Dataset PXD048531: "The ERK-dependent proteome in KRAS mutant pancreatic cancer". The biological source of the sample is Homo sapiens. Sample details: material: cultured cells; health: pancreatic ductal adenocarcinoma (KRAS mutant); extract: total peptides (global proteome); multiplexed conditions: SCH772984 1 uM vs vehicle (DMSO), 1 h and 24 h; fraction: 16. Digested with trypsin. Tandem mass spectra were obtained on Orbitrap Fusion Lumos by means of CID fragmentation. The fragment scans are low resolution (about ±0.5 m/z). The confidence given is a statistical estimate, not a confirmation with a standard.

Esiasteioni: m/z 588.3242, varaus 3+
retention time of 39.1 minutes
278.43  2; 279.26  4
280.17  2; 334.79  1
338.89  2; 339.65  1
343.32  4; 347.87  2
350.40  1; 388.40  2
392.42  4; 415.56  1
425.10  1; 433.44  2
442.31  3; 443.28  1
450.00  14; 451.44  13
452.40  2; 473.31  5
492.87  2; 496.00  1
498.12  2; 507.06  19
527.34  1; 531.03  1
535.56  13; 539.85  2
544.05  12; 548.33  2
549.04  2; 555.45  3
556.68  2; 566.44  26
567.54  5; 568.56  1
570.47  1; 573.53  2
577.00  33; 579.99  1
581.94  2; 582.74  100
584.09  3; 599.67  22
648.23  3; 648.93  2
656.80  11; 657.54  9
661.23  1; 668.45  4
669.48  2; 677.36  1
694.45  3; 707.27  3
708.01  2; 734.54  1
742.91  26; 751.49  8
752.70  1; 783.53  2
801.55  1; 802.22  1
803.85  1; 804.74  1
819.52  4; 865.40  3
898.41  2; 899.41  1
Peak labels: 392.42 [b4^2] | 442.31 [b1] | 450.00 [b5^2] | 451.44 [y1] | 452.40 [y1 isotope] | 507.06 [b6^2] | 535.56 [b7^2] | 555.45 [b2] | 566.44 [y2] | 567.54 [y2 isotope] | 582.74 [parent-18^3] | 599.67 [b8^2] | 656.80 [b9^2] | 668.45 [b3] | 669.48 [b3 isotope] | 694.45 [y3] | 751.49 [y4] | 865.40 [y5]
Ranking:
  [+304.2071]-HLLDDNGQDK[+304.2071] - confident, 99%
PTMs: a TMTpro tag on the N-terminus and a TMTpro tag on K10; Molecular formula: C63[13C]14H125N17[15N]4O25; Calculated mass: 1761.9507 Da; Mass error: +0.1 ppm; Explained intensity: 61%; Backbone bonds with an ion: 9 of 9; Source protein: Calpastatin (CAST, P20810); Protein's organism: Homo sapiens; Precursor neutral mass: 1761.951 Da; Order taken from the database: none